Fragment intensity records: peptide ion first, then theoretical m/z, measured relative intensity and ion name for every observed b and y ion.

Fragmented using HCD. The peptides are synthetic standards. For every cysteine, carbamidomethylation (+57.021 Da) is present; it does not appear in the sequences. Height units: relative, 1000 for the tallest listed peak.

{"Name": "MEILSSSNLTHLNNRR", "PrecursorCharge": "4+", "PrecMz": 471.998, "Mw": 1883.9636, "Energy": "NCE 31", "x": [175.119, 261.090, 374.174, 379.879, 405.228, 455.752, 466.911, 512.294, 559.306, 569.315, 612.831, 656.347, 699.863, 756.406], "h": [60, 330, 80, 10, 70, 190, 20, 100, 20, 120, 230, 320, 1000, 340], "label": ["y1", "b2", "b3", "y9+++", "y6++", "y7++", "y12+++", "y8++", "y4", "y9++", "y10++", "y11++", "y12++", "y13++"]}

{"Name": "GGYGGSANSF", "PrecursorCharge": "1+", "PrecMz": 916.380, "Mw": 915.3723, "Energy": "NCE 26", "x": [253.118, 278.114, 335.135, 367.161, 392.156, 438.198, 479.188, 525.230, 550.226, 582.252, 639.273, 664.269, 751.301, 802.337, 859.358], "h": [143, 86, 129, 286, 229, 186, 457, 243, 886, 286, 671, 786, 1000, 371, 43], "label": ["y2", "b3", "b4", "y3", "b5", "y4", "b6", "y5", "b7", "y6", "y7", "b8", "b9", "y8", "y9"]}

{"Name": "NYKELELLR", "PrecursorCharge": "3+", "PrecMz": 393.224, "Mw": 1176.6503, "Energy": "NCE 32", "x": [136.074, 175.119, 201.147, 268.129, 278.114, 288.203, 401.287, 406.208, 450.779, 530.330, 535.251, 643.414, 648.335, 772.456, 900.551], "h": [280, 570, 50, 20, 40, 750, 1000, 20, 80, 380, 100, 220, 30, 270, 20], "label": ["imm Y", "y1", "y3++", "b4++", "b2", "y2", "y3", "b3", "y7++", "y4", "b4", "y5", "b5", "y6", "y7"]}

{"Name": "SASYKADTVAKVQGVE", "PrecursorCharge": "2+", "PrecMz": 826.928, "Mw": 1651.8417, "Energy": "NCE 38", "x": [148.060, 159.076, 246.108, 247.129, 409.172, 432.209, 537.267, 608.304, 611.327, 622.846, 659.372, 723.331, 730.409, 824.378, 923.447, 930.525, 994.484, 1045.552, 1116.589, 1221.647], "h": [700, 830, 1000, 180, 160, 320, 150, 460, 160, 140, 260, 320, 230, 230, 280, 120, 330, 120, 130, 100], "label": ["y1", "b2", "b3", "y2", "b4", "y4", "b5", "b6", "b12++", "y12++", "y6", "b7", "y7", "b8", "b9", "y9", "b10", "y10", "y11", "b12"]}

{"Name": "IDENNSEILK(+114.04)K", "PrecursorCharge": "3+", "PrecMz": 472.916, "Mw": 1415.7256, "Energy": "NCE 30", "x": [147.113, 229.118, 251.671, 308.213, 358.161, 389.251, 472.204, 473.272, 502.335, 530.293, 586.247, 615.419, 673.279, 744.461, 802.321, 831.493, 945.536], "h": [200, 260, 20, 70, 50, 660, 110, 40, 1000, 40, 160, 770, 90, 340, 90, 180, 100], "label": ["y1", "b2", "y3++", "y4++", "b3", "y2", "b4", "y7++", "y3", "y8++", "b5", "y4", "b6", "y5", "b7", "y6", "y7"]}

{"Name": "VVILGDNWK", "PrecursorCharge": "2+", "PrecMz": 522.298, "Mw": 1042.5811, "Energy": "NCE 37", "x": [147.113, 199.144, 312.228, 333.192, 447.235, 562.262, 619.283, 732.367, 845.452, 944.520], "h": [250, 1000, 160, 430, 480, 260, 880, 660, 480, 30], "label": ["y1", "b2", "b3", "y2", "y3", "y4", "y5", "y6", "y7", "y8"]}

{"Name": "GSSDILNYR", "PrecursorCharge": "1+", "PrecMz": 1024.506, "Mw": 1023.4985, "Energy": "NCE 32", "x": [145.061, 175.119, 338.182, 347.120, 452.225, 460.204, 565.309, 573.288, 678.393, 793.420, 850.394], "h": [20, 250, 110, 210, 50, 180, 70, 70, 1000, 40, 30], "label": ["b2", "y1", "y2", "b4", "y3", "b5", "y4", "b6", "y5", "y6", "b8"]}

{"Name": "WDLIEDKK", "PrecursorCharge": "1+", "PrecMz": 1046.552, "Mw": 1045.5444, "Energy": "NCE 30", "x": [147.113, 275.208, 302.114, 390.235, 415.198, 519.277, 528.282, 632.361, 657.324, 745.445, 772.351, 860.472, 900.446], "h": [30, 460, 260, 420, 670, 520, 320, 170, 270, 1000, 700, 80, 520], "label": ["y1", "y2", "b2", "y3", "b3", "y4", "b4", "y5", "b5", "y6", "b6", "y7", "b7"]}

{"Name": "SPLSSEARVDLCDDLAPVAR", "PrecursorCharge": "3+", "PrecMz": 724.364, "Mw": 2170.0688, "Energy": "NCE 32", "x": [175.119, 185.092, 221.642, 246.156, 298.176, 385.208, 442.277, 513.314, 521.762, 626.398, 658.319, 672.320, 715.833, 741.425, 750.385, 773.346, 785.904, 828.421, 850.425, 856.452, 893.941, 937.457, 993.999, 1016.483, 1042.516, 1129.567, 1155.600, 1244.594, 1343.662, 1545.685], "h": [60, 280, 40, 10, 150, 60, 240, 170, 20, 180, 30, 20, 10, 140, 30, 50, 180, 10, 130, 110, 360, 1000, 480, 70, 70, 70, 30, 20, 20, 20], "label": ["y1", "b2", "y4++", "y2", "b3", "b4", "y4", "y5", "b10++", "y6", "b12++", "b7", "b13++", "y7", "y13++", "b14++", "y14++", "b8", "y15++", "y8", "y16++", "y17++", "y18++", "y9", "b10", "y10", "b11", "y11", "y12", "b14"]}

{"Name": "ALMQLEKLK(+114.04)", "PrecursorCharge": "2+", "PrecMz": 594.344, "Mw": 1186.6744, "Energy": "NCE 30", "x": [185.128, 261.156, 316.169, 374.240, 436.764, 444.228, 502.335, 631.377, 744.461, 872.520, 927.533, 1003.560], "h": [610, 430, 170, 220, 90, 150, 260, 560, 1000, 330, 130, 470], "label": ["b2", "y1", "b3", "y2", "y6++", "b4", "y3", "y4", "y5", "y6", "b8", "y7"]}

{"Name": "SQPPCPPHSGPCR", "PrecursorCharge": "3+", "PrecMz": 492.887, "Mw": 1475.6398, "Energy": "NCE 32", "x": [175.119, 216.098, 357.161, 405.687, 432.202, 454.214, 489.224, 534.229, 576.256, 582.755, 631.282, 713.315, 810.368, 907.420, 1067.451, 1164.504], "h": [60, 260, 50, 50, 30, 460, 60, 150, 110, 240, 1000, 30, 100, 370, 70, 30], "label": ["y1", "b2", "y6++", "y7++", "y3", "y8++", "y4", "y9++", "y5", "y10++", "y11++", "y6", "y7", "y8", "y9", "y10"]}

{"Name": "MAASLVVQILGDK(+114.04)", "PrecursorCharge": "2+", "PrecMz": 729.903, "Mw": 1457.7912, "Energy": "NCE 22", "x": [203.085, 261.156, 274.122, 361.154, 376.183, 433.204, 474.238, 546.288, 573.307, 628.864, 659.372, 672.375, 787.431, 800.433, 886.499, 913.518, 985.568, 1026.602, 1083.623, 1098.652, 1185.684, 1198.650, 1256.721], "h": [150, 280, 180, 110, 140, 1000, 300, 380, 380, 50, 260, 210, 410, 150, 660, 300, 650, 560, 110, 200, 250, 120, 180], "label": ["b2", "y1", "b3", "b4", "y2", "y3", "b5", "y4", "b6", "y11++", "y5", "b7", "y6", "b8", "y7", "b9", "y8", "b10", "b11", "y9", "y10", "b12", "y11"]}

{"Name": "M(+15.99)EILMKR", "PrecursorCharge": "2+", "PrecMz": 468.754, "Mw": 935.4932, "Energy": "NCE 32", "x": [175.119, 274.173, 277.085, 303.214, 330.715, 390.169, 395.236, 434.254, 503.253, 547.338, 660.423, 789.465], "h": [330, 20, 330, 110, 110, 270, 30, 380, 30, 1000, 770, 230], "label": ["y1", "y4++", "b2", "y2", "y5++", "b3", "y6++", "y3", "b4", "y4", "y5", "y6"]}